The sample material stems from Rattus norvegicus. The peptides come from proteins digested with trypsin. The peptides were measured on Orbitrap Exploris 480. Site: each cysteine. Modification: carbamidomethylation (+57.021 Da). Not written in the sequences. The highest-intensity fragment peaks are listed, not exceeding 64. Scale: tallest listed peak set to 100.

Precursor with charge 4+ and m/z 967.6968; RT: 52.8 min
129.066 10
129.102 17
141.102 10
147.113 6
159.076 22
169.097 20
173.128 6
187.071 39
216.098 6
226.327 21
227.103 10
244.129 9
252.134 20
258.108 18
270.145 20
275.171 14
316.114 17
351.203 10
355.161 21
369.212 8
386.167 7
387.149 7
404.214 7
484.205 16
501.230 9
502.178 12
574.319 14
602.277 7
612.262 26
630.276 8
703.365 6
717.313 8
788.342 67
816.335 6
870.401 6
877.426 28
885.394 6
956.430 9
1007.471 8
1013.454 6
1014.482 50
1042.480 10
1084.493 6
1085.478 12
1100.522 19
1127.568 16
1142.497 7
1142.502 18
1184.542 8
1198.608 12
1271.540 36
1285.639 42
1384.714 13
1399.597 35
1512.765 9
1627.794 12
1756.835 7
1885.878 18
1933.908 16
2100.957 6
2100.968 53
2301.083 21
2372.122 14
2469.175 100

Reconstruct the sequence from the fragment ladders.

The precursor is at m/z 967.6968, its charge is 4+, and its neutral mass is 3866.758 Da.

y ladder from the C-terminus, baseline water + proton = 19.018:
y1 147.113: +128.095 = K
y2 275.171: +128.058 = Q
y3 404.214: +129.043 = E
y5 574.319: +170.105 = possibly A + V, or G + L/I
y6 703.365: +129.046 = E
y8 877.426: +174.061 = a mass that would fit S + S
y9 1014.482: +137.056 = H
y10 1127.568: +113.086 = L/I
y11 1198.608: +71.040 = A
y12 1285.639: +87.031 = S
y13 1384.714: +99.075 = V
y14 1512.765: +128.051 = Q
y15 1627.794: +115.029 = D
y16 1756.835: +129.041 = E
y17 1885.878: +129.043 = E
y19 2100.968: +215.090 = possibly N + T, or Q + S
y21 2301.083: +200.115 = possibly L/I + S, or T + V
y22 2372.122: +71.039 = A
y23 2469.175: +97.053 = P
From the last y ion to the whole peptide (MH+): 1398.59 = an unresolved gap

b series, reading in from the N-terminus, initial value a proton (1.007):
b ion 187.071: +186.064 = possibly W, or A + D, or E + G
b ion 316.114: +129.043 = E
b ion 387.149: +71.035 = A
b ion 502.178: +115.029 = D
b ion 630.276: +128.098 = K
b ion 788.342: +158.066 = possibly A + S, or G + T
b ion 885.394: +97.052 = P
b ion 1142.497: +257.103 = possibly A + W, or C(+57.02) + P, or E + Q
b ion 1271.540: +129.043 = E
b ion 1399.597: +128.057 = Q

Putting the steps together: {186.064}EADK{158.066}P{257.103}EQPA{200.115}{215.090}EEDQVSALH{174.061}E{170.105}EQK. This is not a full sequence. L stands for leucine or isoleucine, which have the same mass.

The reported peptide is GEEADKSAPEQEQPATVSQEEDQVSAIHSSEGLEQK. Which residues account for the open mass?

186.064 Da is GE, whose residues add up to 186.064.
158.066 Da is SA, whose residues add up to 158.069.
257.103 Da is EQ, whose residues add up to 257.101.
200.115 Da is TV, whose residues add up to 200.116.
215.090 Da is SQ, whose residues add up to 215.091.
174.061 Da is SS, whose residues add up to 174.064.
170.105 Da is GL, whose residues add up to 170.106.
Its calculated mass is 3866.757 Da, and the precursor gives 3866.758.

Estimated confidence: 99%
What each peak is:
129.102 y(1)-H2O+
141.102 int. AP-CO
147.113 y(1)+
159.076 a(2)+
169.097 int. AP
187.071 b(2)+
216.098 int. SQ
227.103 int. PE
244.129 int. DK
252.134 int. PAT-H2O
258.108 int. EQ
270.145 int. PAT
275.171 y(2)+
316.114 b(3)+
355.161 int. PEQ
369.212 int. PATV
386.167 int. QEQ
387.149 b(4)+
404.214 y(3)+
484.205 int. PEQE
502.178 b(5)+
574.319 y(5)+
602.277 a(6)+
612.262 b(6)-H2O+
630.276 b(6)+
703.365 y(6)+
788.342 b(8)+
870.401 y(16)-NH3++
877.426 y(8)+
885.394 b(9)+
1007.471 y(18)++
1014.482 y(9)+
1042.480 y(19)-NH3++
1100.522 y(20)++
1127.568 y(10)+
1142.497 b(11)+
1198.608 y(11)+
1271.540 b(12)+
1285.639 y(12)+
1384.714 y(13)+
1399.597 b(13)+
1512.765 y(14)+
1627.794 y(15)+
1756.835 y(16)+
1885.878 y(17)+
2100.968 y(19)+
2301.083 y(21)+
2372.122 y(22)+
2469.175 y(23)+